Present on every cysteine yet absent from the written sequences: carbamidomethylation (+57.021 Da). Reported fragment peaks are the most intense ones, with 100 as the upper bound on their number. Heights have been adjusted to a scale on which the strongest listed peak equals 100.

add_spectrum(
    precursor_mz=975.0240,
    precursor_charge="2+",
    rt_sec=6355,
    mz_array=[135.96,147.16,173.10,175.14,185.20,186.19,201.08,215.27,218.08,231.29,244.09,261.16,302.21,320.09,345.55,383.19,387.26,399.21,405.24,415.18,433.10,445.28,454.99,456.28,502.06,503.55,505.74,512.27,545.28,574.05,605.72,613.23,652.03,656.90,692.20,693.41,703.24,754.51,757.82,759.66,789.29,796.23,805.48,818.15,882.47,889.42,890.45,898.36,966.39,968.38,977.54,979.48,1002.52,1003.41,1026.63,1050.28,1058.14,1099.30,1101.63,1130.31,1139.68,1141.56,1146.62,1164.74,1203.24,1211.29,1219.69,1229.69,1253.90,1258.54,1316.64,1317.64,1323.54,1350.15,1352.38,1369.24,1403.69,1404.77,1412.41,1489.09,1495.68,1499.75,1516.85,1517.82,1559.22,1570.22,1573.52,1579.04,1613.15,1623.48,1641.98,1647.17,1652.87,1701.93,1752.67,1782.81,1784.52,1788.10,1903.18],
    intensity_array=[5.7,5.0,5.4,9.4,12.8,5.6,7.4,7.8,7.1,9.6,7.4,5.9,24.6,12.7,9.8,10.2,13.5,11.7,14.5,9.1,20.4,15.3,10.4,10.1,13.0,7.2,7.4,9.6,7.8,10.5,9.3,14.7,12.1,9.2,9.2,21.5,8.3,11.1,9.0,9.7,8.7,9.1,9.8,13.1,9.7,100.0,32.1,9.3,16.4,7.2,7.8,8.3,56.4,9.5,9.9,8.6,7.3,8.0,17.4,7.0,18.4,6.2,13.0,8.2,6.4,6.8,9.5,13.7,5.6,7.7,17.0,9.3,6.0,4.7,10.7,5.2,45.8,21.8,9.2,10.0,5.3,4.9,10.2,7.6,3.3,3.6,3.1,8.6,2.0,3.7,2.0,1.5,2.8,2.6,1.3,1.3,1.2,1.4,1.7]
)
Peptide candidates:
1. FTALLSSQVIPVCVSEAK - confident, 99%
Modifications: only the fixed ones
Calculated monoisotopic mass: 1948.0339 Da
Precursor mass error: -0.3 ppm
Backbone bonds with an ion: 11 of 17
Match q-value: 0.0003
Protein match: Bifunctional glutamate/proline--tRNA ligase (eprs1, A0A8M3ARK1)
Location: 513-530
Measured neutral mass: 1948.033 Da
What each peak is:
y_1	147.16
y_2-17	201.08
y_2	218.08
b_2-18	231.29
b_3-18	302.21
b_3	320.09
a_4	405.24
b_4-18	415.18
b_4	433.10
y_9^2	502.06
y_6	693.41
y_8	889.42
y_8 M+1	890.45
y_9	1002.52
y_9 M+1	1003.41
y_10	1101.63
b_11-18	1139.68
y_11	1229.69
y_12	1316.64
y_12 M+1	1317.64
y_13	1403.69
y_13 M+1	1404.77
y_14-17	1499.75
y_14	1516.85
y_14 M+1	1517.82

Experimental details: Sample species: Danio rerio. Sample details: material: extracellular vesicles. enzyme=trypsin. Setup: LTQ Orbitrap, HCD. Fragment m/z values are accurate only to about 0.5.